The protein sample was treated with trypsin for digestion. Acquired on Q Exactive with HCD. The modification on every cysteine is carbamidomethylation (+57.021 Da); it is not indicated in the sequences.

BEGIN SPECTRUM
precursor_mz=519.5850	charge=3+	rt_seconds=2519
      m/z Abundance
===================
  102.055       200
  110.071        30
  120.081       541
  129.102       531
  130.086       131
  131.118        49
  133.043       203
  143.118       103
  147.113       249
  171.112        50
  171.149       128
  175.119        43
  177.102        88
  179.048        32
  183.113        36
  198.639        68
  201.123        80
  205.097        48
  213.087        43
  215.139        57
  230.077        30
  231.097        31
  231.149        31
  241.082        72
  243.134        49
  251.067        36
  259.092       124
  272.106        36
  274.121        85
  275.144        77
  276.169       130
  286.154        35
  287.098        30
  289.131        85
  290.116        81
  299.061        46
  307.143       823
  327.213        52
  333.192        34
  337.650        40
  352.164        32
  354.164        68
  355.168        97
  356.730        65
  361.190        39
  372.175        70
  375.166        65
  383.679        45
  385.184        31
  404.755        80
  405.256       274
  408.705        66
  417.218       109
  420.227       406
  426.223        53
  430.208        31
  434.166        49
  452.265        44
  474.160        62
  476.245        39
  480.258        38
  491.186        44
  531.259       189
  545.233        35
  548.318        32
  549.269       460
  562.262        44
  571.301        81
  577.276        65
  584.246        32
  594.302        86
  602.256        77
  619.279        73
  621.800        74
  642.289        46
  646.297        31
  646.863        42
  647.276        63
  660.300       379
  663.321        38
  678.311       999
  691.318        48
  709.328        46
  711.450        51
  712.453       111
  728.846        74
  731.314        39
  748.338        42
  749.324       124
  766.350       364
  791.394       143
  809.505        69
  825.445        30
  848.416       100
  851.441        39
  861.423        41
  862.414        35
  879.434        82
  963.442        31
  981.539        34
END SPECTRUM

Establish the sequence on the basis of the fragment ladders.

For the precursor at m/z 519.5850 in charge state 3+, the neutral mass is 1555.733 Da.

y fragments, read from the C-terminus, starting with one water and one proton (19.018):
y1 147.113: +128.095 = K
y2 307.143: +160.030 = C(+57.02)
y3 420.227: +113.084 = L/I
y4 549.269: +129.042 = E
y5 678.311: +129.042 = E
y6 791.394: +113.083 = L/I
y7 848.416: +57.022 = G
y8 963.442: +115.026 = D
Between the last y ion and the whole peptide (MH+): 593.30 = a gap, not read here

b series | from N-terminus | start H+ (1.007):
b2 276.169: +275.162 = a mass that would fit F + K
b3 333.192: +57.023 = G
b4 480.258: +147.066 = F
b5 594.302: +114.044 = N
b6 709.328: +115.026 = D
b7 766.350: +57.022 = G
b8 879.434: +113.084 = L/I

These steps get as far as [275.162 Da]GFNDGLEELCK, leaving the gaps open. Leu and Ile weigh the same, so both are written L.

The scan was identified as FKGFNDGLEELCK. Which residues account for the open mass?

FK weighs 275.163, for the gap of 275.162.
Peptide mass: 1555.734 Da (calculated).

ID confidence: high
Interpreted peaks:
mz,ion
678.31,y5
307.14,y2
120.08,Imm-F
129.10,y1-H2O
549.27,y4
420.23,y3
660.30,y5-H2O
766.35,b7
147.11,y1
133.04,Imm-C(cam)
102.06,Imm-E
531.26,y4-H2O
791.39,y6
130.09,y1-NH3
276.17,b2
259.09,internal EE
749.32,b7-NH3
143.12,internal GL-CO
848.42,y7
355.17,b6^2
177.10,internal GF-CO
594.30,b5
289.13,y2-H2O
274.12,internal LC
879.43,b8
290.12,y2-NH3
241.08,internal EE-H2O
372.18,internal LEE
354.16,internal LEE-H2O
375.17,b7-NH3^2
577.28,b5-NH3
215.14,internal LE-CO
171.11,internal GL
243.13,internal LE
434.17,internal GFND
205.10,internal GF
691.32,b6-H2O
709.33,b6
383.68,b7^2
452.27,a4
748.34,b7-H2O
861.42,b8-H2O
851.44,a8
480.26,b4
862.41,b8-NH3
333.19,b3
231.10,internal EE-CO
963.44,y8
230.08,internal ND
287.10,internal NDG